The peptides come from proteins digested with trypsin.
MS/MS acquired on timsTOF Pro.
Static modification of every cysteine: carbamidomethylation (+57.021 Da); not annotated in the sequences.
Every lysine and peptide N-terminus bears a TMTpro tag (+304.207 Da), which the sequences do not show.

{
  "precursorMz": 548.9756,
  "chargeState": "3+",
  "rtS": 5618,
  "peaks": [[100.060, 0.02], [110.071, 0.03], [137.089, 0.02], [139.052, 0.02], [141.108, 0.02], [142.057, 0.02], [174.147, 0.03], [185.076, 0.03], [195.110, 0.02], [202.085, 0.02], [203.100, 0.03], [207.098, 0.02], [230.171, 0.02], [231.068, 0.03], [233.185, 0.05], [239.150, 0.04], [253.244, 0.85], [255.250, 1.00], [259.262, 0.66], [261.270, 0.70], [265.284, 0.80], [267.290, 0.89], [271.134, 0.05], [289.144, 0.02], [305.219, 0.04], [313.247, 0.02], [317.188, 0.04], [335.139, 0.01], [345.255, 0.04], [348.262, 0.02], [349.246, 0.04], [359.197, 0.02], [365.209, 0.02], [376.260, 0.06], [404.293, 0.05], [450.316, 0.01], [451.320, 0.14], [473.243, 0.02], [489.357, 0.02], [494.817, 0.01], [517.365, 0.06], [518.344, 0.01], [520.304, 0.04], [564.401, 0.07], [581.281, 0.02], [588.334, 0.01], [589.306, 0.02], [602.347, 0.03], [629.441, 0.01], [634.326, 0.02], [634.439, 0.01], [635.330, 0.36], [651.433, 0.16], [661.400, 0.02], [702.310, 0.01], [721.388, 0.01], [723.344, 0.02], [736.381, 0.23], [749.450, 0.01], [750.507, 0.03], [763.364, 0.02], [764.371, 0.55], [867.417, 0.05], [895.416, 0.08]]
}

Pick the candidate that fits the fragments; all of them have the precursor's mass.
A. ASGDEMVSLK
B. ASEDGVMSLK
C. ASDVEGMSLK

A, ASGDEMVSLK. Ion matches (b and y): 8 for A, 5 for B and 4 for C.

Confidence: very high
Peak assignments:
y1+ +K 451.320
y2+ +L 564.401
y3+ +S 651.433
y4+ +V 750.507
b3+ +ASG 520.304
b4+ +D 635.330
b5+ +E 764.371
b6+ +M 895.416
a1+ 348.262
a5+ 736.381
a6+ 867.417